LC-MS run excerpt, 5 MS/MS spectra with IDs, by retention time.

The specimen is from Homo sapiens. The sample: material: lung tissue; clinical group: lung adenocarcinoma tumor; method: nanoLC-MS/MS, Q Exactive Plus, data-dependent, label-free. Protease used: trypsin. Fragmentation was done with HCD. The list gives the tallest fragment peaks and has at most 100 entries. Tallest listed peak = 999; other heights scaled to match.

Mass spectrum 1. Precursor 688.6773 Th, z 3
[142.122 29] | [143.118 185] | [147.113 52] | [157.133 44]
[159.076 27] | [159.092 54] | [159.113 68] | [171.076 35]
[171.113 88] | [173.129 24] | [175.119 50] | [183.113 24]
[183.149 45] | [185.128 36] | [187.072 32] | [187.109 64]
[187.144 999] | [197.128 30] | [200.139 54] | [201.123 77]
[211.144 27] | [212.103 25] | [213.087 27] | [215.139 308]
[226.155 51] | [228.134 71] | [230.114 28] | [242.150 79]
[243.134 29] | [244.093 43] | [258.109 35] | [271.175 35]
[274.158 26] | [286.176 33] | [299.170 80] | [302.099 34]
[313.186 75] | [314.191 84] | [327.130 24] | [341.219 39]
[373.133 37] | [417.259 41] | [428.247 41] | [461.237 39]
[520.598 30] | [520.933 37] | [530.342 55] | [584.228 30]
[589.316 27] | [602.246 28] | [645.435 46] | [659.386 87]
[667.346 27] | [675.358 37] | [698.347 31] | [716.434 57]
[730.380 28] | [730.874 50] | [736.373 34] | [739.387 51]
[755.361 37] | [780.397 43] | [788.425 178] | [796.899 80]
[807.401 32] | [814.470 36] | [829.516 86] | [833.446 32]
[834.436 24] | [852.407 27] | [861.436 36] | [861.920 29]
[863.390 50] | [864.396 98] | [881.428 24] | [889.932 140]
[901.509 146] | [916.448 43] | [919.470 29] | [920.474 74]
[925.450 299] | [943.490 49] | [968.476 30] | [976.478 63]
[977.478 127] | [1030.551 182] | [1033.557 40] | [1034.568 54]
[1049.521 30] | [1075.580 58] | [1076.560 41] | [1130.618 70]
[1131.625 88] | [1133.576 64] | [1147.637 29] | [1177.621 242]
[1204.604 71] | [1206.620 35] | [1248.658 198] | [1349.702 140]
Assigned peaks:
y1 +K	147.113
y3 +NR	417.259
y4 +L	530.342
y5 +E	659.386
y6 +E	788.425
y7 +I	901.509
y8 +E	1030.551
y9 +F	1177.621
y9++	589.316
y10 +A	1248.658
y11 +T	1349.702
y11++	675.358
y12++ +Q	739.387
y13++ +N[+0.9840]	796.899
y15++ +GE	889.932
y16++ +A	925.450
b2 +TL	215.139
b3 +A	286.176
y12-H2O++	730.380
y12-NH3++	730.874
y14-H2O++	852.407
y16-H2O++	916.448
b2-H2O	197.128
a2	187.144
internal LA-CO	157.133
internal GE-CO	159.076
internal LA	185.128
internal GE	187.072
internal LN-CO	200.139
internal QT-H2O	212.103
internal LN	228.134
internal QT	230.114
internal LAG	242.150
internal EI	243.134
internal N[+0.9840]Q	244.093
internal AGE	258.109
internal GEN[+0.9840]	302.099
internal EN[+0.9840]Q	373.133
internal AFEI	461.237
Suggested sequence: TLAGEN[+0.9840]QTAFEIEELNRK (very likely) / TLAGENQ[+0.9840]TAFEIEELNRK (long shot)
Same sequence; the site is what is uncertain.
Matched intensity: 57%
Bonds covered: 14 of 17
Organism: Homo sapiens

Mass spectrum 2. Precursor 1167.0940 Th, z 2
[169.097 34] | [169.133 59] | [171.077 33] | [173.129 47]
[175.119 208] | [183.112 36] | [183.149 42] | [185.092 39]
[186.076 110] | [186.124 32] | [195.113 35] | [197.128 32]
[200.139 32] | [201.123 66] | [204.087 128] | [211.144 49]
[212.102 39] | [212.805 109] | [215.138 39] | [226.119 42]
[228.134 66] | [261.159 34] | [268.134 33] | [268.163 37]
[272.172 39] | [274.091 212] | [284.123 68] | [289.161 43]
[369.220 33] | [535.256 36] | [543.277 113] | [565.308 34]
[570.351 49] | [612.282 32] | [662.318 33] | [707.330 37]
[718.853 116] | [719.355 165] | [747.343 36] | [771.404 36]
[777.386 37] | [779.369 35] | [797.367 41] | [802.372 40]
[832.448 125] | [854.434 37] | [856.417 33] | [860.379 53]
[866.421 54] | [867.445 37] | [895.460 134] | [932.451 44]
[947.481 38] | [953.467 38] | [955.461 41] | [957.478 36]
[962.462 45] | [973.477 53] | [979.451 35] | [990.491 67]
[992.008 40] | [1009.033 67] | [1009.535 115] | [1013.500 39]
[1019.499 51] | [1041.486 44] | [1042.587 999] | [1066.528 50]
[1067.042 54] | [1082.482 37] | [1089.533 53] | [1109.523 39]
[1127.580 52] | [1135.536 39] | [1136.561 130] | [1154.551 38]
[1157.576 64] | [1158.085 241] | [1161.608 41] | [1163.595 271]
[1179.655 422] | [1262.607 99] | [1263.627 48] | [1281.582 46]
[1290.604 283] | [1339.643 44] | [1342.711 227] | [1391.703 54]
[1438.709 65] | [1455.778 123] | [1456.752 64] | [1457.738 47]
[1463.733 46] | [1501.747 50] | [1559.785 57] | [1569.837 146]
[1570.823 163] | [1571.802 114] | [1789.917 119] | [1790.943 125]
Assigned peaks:
y1 +R	175.119
y8	832.448
y10 +PL	1042.587
y11 +H	1179.655
y12 +Y	1342.711
y13 +L	1455.778
y14 +N	1569.837
y16 +GY	1789.917
y16++	895.460
y18++ +NL	1009.033
y19++ +D	1066.528
b2 +SL	201.123
b5 +DNL	543.277
b9	990.491
b11 +YH	1290.604
b2-H2O	183.112
b8-NH3	860.379
b9-NH3	973.477
b10-H2O	1135.536
a2	173.129
a11	1262.607
prec-H2O++	1157.576
prec-NH3++	1158.085
internal PL-CO	183.149
internal NL-CO	200.139
internal PL	211.144
internal NL	228.134
internal PLG	268.163
y18++ isotope	1009.535
Suggested sequence: SLDNLGYNLYHPLGSELASIR selected as M+1 (very likely)
Matched intensity: 50%
Bonds covered: 10 of 20
Organism: Homo sapiens

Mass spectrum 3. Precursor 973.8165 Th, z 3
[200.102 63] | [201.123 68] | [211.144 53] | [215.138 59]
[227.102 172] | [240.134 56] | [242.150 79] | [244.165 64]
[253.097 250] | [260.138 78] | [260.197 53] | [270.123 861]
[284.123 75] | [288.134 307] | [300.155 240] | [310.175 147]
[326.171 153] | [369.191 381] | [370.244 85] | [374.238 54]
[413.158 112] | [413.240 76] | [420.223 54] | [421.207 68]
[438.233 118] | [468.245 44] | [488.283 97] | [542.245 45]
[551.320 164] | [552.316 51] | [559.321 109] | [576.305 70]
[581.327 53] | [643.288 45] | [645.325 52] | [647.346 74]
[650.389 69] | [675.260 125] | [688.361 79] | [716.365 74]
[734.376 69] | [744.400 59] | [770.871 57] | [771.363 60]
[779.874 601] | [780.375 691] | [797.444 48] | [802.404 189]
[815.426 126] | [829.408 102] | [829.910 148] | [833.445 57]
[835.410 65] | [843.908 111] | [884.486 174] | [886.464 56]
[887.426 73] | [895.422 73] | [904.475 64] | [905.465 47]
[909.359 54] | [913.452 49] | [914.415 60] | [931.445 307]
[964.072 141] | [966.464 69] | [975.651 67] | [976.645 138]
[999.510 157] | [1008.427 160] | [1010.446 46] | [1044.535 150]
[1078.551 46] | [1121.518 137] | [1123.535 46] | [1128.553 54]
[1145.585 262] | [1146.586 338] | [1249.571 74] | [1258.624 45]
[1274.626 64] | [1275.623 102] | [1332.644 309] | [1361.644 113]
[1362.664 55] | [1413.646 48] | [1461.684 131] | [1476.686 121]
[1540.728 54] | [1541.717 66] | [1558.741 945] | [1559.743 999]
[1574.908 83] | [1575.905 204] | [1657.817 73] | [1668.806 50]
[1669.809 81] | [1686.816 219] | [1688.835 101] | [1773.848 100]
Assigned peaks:
y2 +IK	260.197
y3 +N	374.238
y4 +N	488.283
y5 +A	559.321
y6 +E	688.361
y7 +N	802.404
y8 +E	931.445
y9 +L	1044.535
y10 +T	1145.585
y11 +E	1274.626
y12 +S	1361.644
y13 +D	1476.686
y15 +PL	1686.816
y15++	843.908
y16 +S	1773.848
y16++	887.426
b3 +AVE	300.155
b4 +I	413.240
b5 +Y	576.305
b6 +A	647.346
b7 +S	734.376
b8 +V	833.445
b9 +A	904.475
b11 +Q[+0.9840]L	1146.586
y8-H2O	913.452
y8-NH3	914.415
y10-NH3	1128.553
y15-H2O	1668.806
y15-NH3	1669.809
y15-NH3++	835.410
b7-H2O	716.365
b8-H2O	815.426
b9-H2O	886.464
internal PLD	326.171
internal YASV	421.207
internal PLDSE	542.245
internal PLDSET	643.288
Suggested sequence: AVEIYASVAQ[+0.9840]LSPLDSETLENEANNIK (very likely) / AVEIYASVAQLSPLDSETLENEANNIK selected as M+1 (long shot)
A deamidated peptide is hard to tell from a heavier isotope of the unmodified one.
Matched intensity: 29%
Bonds covered: 21 of 26
Organism: Homo sapiens

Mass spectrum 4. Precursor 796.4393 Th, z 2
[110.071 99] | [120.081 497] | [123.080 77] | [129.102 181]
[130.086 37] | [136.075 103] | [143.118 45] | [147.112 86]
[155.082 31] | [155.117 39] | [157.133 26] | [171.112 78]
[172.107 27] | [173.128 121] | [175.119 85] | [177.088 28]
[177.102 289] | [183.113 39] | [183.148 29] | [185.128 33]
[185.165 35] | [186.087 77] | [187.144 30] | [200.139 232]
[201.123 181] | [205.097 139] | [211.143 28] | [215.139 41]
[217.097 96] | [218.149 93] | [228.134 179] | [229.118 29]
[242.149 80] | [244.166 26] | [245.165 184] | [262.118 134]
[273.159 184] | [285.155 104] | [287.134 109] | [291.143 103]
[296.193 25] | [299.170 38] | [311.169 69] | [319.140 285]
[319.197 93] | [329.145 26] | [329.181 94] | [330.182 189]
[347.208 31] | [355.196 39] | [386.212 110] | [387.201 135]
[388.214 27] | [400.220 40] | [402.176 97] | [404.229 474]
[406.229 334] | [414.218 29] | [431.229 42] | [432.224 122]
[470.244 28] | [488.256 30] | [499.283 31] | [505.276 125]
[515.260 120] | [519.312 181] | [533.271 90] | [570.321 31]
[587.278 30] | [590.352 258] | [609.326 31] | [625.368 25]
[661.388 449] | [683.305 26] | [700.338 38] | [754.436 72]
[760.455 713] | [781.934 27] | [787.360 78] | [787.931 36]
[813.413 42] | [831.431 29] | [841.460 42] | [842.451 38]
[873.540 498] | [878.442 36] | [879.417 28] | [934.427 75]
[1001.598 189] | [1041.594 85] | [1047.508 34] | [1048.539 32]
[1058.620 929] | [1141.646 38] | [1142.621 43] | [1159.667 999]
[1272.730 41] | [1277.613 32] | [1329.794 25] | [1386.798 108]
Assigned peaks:
y1 +K	147.112
y2 +A	218.149
y3 +T	319.197
y4 +S	406.229
y5 +L	519.312
y6 +A	590.352
y7 +A	661.388
y8 +V	760.455
y9 +I	873.540
y10 +Q	1001.598
y11 +G	1058.620
y12 +T	1159.667
y15 +GGL	1386.798
b2 +GF	205.097
b3 +G	262.118
b4 +G	319.140
b5 +L	432.224
b6 +T	533.271
b9 +GQI	831.431
y1-H2O	129.102
y1-NH3	130.086
y2-H2O	200.139
y2-NH3	201.123
y4-H2O	388.214
y11-NH3	1041.594
y12-H2O	1141.646
b5-H2O	414.218
b6-H2O	515.260
b8-H2O	700.338
a2	177.102
a4	291.143
a5	404.229
a6	505.276
internal GL-CO	143.118
internal AL-CO	157.133
internal GL	171.112
internal AL	185.128
internal GQ	186.087
internal LT-CO	187.144
internal LT	215.139
internal GGL	228.134
internal QI	242.149
internal TGQ	287.134
internal GQI	299.170
internal GGLT	329.181
internal LTGQ	400.220
immonium F	120.081
Suggested sequence: GFGGLTGQIVAALSTAK selected as M+1 (very likely)
Matched intensity: 75%
Bonds covered: 15 of 16
Organism: Homo sapiens

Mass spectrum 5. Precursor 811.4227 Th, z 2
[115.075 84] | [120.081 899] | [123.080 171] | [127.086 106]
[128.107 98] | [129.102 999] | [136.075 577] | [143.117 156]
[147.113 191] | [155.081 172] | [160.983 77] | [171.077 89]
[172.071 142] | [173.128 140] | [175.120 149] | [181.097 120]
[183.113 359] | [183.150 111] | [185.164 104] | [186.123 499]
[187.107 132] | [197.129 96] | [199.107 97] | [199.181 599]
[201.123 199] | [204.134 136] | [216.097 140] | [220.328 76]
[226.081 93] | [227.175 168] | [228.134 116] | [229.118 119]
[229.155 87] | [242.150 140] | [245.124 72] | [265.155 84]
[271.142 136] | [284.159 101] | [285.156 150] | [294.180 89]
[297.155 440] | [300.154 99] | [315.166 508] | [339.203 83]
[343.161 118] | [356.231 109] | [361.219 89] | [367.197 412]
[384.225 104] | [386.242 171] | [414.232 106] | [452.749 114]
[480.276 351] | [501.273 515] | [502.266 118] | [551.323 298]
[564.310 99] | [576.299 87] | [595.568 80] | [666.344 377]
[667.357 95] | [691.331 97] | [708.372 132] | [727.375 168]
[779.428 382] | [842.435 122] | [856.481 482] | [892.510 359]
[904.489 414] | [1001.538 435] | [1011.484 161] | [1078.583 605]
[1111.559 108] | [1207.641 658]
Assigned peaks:
y1 +K	147.113
y2 +G	204.134
y3 +Y	367.197
y4 +L	480.276
y5 +A	551.323
y6 +D	666.344
y7 +L	779.428
y8 +L	892.510
y9 +W	1078.583
y10 +E	1207.641
b2 +VT	201.123
b3 +N	315.166
b4 +V	414.232
b7 +EWL	842.435
y1-H2O	129.102
y2-H2O	186.123
y2-NH3	187.107
b2-H2O	183.113
b3-H2O	297.155
a2	173.128
a4	386.242
internal LDA	300.154
internal NVE	343.161
immonium Y	136.075
Suggested sequence: VTNVEWLLDALYGK selected as M+1 (very likely)
Matched intensity: 50%
Bonds covered: 12 of 13
Organism: Homo sapiens